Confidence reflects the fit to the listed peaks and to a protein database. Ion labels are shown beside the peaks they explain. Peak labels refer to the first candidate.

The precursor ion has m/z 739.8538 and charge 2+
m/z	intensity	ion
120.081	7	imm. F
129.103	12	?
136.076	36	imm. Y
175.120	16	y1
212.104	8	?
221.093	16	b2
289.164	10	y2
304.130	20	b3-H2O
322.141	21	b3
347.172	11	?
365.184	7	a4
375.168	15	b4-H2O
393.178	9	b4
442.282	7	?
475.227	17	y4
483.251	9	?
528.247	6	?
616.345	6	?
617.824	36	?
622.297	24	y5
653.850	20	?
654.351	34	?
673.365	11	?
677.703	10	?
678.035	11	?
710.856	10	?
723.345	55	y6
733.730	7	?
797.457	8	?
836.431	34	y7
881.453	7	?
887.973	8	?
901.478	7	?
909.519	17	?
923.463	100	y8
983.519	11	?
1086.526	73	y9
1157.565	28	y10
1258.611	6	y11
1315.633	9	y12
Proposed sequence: YGTAYSLTFGENR (prob. 99%)
Mods: none | Elemental formula: C66H95N17O22 | Calculated monoisotopic mass: 1477.6838 Da | Mass error: +6.3 ppm | Explained intensity: 66% | Bond coverage: 11 of 12 | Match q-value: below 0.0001 | Source protein: Uncharacterized protein (DVU_2269, Q729T0) | Protein positions: 34-46 | Protein's organism: Nitratidesulfovibrio vulgaris

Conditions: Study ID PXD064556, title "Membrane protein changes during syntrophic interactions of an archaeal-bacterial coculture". Organisms in this study: Nitratidesulfovibrio vulgaris str. Hildenborough and Methanococcus maripaludis S2. The sample: material: whole cells; medium: CCMA medium, anaerobic, 37 °C; time: stationary phase. The protein sample was treated with trypsin for digestion. Which instrument and fragmentation? Orbitrap Exploris 480 and HCD.